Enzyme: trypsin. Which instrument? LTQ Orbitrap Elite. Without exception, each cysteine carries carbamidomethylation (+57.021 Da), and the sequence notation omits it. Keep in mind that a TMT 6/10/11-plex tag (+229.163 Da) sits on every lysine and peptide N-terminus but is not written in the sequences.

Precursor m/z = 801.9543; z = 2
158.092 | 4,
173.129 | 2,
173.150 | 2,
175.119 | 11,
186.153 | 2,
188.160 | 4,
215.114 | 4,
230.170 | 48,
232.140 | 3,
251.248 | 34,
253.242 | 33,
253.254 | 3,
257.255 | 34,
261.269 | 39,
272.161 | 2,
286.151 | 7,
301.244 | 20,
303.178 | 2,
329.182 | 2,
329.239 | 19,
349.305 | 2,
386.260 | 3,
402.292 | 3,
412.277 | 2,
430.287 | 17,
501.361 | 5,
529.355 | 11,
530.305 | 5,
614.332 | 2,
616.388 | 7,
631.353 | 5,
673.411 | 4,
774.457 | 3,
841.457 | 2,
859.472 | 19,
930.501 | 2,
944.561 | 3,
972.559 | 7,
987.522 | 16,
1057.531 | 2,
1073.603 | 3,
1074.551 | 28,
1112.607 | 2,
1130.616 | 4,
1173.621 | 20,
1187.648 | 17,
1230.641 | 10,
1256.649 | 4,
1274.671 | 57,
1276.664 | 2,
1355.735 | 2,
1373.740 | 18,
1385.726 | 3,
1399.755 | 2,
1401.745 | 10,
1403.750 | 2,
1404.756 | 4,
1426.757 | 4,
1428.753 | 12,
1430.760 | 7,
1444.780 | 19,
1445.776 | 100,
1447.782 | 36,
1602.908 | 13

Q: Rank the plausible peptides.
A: VTVSGEGLTGGIAGR (99%)

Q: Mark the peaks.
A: 175.119 = y1, 232.140 = y2, 303.178 = y3, 530.305 = y6, 631.353 = y7, 930.501 = y10, 987.522 = y11, 1074.551 = y12, 1173.621 = y13, 1274.671 = y14, 329.239 = b1, 430.287 = b2, 529.355 = b3, 616.388 = b4, 673.411 = b5, 859.472 = b7, 972.559 = b8, 1073.603 = b9, 1130.616 = b10, 1187.648 = b11, 158.092 = y1-NH3, 215.114 = y2-NH3, 286.151 = y3-NH3, 614.332 = y7-NH3, 1057.531 = y12-NH3, 1256.649 = y14-H2O, 412.277 = b2-H2O, 841.457 = b7-H2O, 1112.607 = b10-H2O, 301.244 = a1, 402.292 = a2, 501.361 = a3, 944.561 = a8, 1602.908 = prec, 272.161 = internal-GLT, 329.182 = internal-GLTG, 230.170 = whole tag

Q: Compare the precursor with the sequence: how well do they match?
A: Error in ppm: 0.0 (calculated m/z 801.9543).

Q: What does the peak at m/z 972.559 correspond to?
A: m/z 972.559 corresponds to b8, i.e. the first 8 residues (VTVSGEGL), charge 1+.

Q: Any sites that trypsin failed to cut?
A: It has none.

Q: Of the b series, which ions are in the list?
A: b1, b2, b3, b4, b5, b7, b8, b9, b10 and b11.